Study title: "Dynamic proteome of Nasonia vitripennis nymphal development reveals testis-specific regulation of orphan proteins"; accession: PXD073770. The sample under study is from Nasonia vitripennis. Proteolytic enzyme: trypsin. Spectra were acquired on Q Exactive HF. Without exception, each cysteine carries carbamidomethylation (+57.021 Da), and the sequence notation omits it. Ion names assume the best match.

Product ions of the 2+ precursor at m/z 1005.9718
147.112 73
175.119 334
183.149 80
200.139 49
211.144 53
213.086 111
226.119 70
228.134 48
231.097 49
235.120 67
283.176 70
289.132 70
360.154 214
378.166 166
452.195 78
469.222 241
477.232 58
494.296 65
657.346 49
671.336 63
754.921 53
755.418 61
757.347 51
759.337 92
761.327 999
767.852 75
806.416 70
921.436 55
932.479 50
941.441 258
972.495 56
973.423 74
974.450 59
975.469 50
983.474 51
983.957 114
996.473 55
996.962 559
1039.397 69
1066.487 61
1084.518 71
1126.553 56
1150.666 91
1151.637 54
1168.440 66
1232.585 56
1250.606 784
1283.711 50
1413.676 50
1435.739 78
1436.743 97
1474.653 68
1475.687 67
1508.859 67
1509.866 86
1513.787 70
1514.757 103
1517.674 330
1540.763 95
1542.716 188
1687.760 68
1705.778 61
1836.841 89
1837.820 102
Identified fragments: 175.119 y(1)+ +R, 469.222 y(3)+ +YM, 761.327 y(5)+ +YE, 767.852 y(11)++, 941.441 y(14)++ +TFV, 231.097 b(2)+ +ET, 378.166 b(3)+ +F, 477.232 b(4)+ +V, 1250.606 b(10)+, 1413.676 b(11)+ +Y, 1542.716 b(12)+ +E, 1705.778 b(13)+ +Y, 1836.841 b(14)+ +M, 289.132 y(2)-NH3+, 452.195 y(3)-NH3+, 1517.674 y(11)-NH3+, 759.337 y(11)-NH3++, 213.086 b(2)-H2O+, 360.154 b(3)-H2O+, 1232.585 b(10)-H2O+, 1687.760 b(13)-H2O+, 996.962 p-H2O++, 183.149 int PL-CO, 211.144 int PL
Call: ETFVPLREYDYEYMR
Est. probability: 99%
PTMs: none; Elemental formula: C92H131N21O28S; Calculated monoisotopic mass: 2009.9193 Da; Intensity explained: 65%; Protein match: Multifunctional fusion protein (A0A7M7LJ07); Protein positions: 553-567; Observed mass: 2009.929 Da